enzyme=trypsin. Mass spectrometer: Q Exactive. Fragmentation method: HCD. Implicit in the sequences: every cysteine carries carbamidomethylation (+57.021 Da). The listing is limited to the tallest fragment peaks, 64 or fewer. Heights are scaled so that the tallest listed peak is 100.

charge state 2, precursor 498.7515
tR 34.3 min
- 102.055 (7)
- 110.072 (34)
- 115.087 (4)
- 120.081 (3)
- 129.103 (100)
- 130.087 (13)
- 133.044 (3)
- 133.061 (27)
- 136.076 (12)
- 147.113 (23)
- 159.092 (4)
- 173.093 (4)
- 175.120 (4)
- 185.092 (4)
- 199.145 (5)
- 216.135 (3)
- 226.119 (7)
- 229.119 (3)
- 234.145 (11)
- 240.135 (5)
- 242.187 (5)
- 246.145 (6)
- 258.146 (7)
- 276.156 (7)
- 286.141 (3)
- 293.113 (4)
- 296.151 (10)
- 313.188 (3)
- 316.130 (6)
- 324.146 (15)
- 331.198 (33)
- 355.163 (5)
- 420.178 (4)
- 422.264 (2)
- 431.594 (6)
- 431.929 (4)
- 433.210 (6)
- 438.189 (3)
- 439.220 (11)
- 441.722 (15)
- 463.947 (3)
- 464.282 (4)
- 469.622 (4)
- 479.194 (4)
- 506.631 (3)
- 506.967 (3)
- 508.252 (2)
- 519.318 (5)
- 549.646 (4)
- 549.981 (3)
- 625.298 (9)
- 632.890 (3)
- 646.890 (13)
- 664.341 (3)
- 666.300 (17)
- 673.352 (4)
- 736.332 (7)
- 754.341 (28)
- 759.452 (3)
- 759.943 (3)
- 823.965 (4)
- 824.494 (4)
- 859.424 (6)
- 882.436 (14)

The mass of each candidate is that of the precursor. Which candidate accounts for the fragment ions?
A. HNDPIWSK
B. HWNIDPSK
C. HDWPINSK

Which one? B, HWNIDPSK.

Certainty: 0.99
Marked peaks: 110.072 imm H, 129.103 y1-H2O, 130.087 y1-NH3, 147.113 y1, 159.092 imm W, 216.135 y2-H2O, 234.145 y2, 296.151 a2, 313.188 y3-H2O, 324.146 b2, 331.198 y3, 420.178 b3-H2O, 438.189 b3, 666.300 b5, 673.352 y6, 859.424 y7